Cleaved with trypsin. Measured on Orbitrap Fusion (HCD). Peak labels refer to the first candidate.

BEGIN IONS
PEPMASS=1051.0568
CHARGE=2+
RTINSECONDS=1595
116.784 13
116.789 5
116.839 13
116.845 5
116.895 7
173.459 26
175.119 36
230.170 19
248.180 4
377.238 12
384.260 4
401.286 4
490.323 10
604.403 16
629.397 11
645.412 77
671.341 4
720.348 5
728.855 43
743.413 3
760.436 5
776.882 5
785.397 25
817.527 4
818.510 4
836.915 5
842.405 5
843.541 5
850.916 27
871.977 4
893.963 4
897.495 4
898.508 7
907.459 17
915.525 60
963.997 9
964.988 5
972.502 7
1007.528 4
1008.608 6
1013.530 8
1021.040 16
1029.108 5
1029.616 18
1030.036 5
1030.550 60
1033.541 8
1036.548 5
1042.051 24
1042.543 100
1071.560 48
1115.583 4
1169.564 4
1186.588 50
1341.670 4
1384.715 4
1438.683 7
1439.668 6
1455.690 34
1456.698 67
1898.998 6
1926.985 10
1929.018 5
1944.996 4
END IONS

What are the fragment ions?
mz,ion
175.119,y1
230.170,cleaved tag
377.238,b1
384.260,y3-NH3
401.286,y3
490.323,b2
629.397,b3-NH3
645.412,y5
671.341,b10^2
728.855,b11^2
743.413,y6-NH3
760.436,y6
776.882,b12-NH3^2
785.397,b12^2
842.405,b13-NH3^2
850.916,b13^2
897.495,y7
907.459,b14^2
915.525,b6
963.997,b15^2
1013.530,b7-NH3
1030.550,b7
1042.051,precursor-H2O^2
1042.543,precursor-NH3^2
1071.560,y9
1169.564,y10-NH3
1186.588,y10
1341.670,b10
1438.683,b11-H2O
1439.668,b11-NH3
1455.690,y13
1456.698,b11
1898.998,a15
1926.985,b15

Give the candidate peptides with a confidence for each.
[TMT6plex]-FLRPGDDSSHDLMLLR (confidence 0.99)

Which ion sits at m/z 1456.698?
The ion at m/z 1456.698 is b11, corresponding to the first 11 residues (FLRPGDDSSHD), charge 1+.